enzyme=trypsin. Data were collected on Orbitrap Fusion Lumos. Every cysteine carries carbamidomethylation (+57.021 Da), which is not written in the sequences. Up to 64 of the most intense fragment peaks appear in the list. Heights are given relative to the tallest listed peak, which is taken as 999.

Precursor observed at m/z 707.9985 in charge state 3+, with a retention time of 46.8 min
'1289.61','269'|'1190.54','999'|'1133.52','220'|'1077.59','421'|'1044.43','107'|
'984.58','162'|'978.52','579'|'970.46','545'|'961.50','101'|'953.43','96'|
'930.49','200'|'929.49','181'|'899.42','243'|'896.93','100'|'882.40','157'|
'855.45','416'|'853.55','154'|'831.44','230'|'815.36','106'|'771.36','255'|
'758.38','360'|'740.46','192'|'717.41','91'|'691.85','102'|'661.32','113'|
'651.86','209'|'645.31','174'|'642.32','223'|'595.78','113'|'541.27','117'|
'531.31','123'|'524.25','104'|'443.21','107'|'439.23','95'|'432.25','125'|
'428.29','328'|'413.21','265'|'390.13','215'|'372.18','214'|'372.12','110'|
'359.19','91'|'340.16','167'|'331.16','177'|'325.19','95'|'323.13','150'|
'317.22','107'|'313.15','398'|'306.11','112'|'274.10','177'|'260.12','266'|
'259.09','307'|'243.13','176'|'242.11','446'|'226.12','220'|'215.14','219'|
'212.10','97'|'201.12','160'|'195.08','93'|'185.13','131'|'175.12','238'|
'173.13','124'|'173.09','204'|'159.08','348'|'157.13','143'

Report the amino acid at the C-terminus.
Lysine, K.

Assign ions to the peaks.
413.21 [y3]; 541.27 [y4]; 642.32 [y5]; 771.36 [y6]; 899.42 [y7]; 970.46 [y8]; 1133.52 [y9]; 1190.54 [y10]; 595.78 [y10++]; 1289.61 [y11]; 645.31 [y11++]; 159.08 [b2]; 260.12 [b3]; 331.16 [b4]; 882.40 [y7-NH3]; 953.43 [y8-NH3]; 242.11 [b3-H2O]; 313.15 [b4-H2O]; 815.36 [b8-H2O]; 157.13 [int AI-CO]; 173.09 [int AT]; 185.13 [int AI]; 215.14 [int IE-CO]; 243.13 [int IE]; 259.09 [int EE]; 372.12 [int EEM-H2O]; 372.18 [int IEE]; 390.13 [int EEM]; 443.21 [int AIEE]

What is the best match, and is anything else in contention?
SATAIEEMVGYAQETQHEK
Match confidence: high, 99%
Next best: none in contention

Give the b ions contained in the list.
b2, b3 and b4.

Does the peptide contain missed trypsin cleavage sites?
Zero.

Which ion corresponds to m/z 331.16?
The peak at m/z 331.16 comes from b4, that is, the first 4 residues (SATA), charge 1+.

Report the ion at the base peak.
The ion observed at m/z 1190.54 is y10. It represents the last 10 residues (GYAQETQHEK), charge 1+.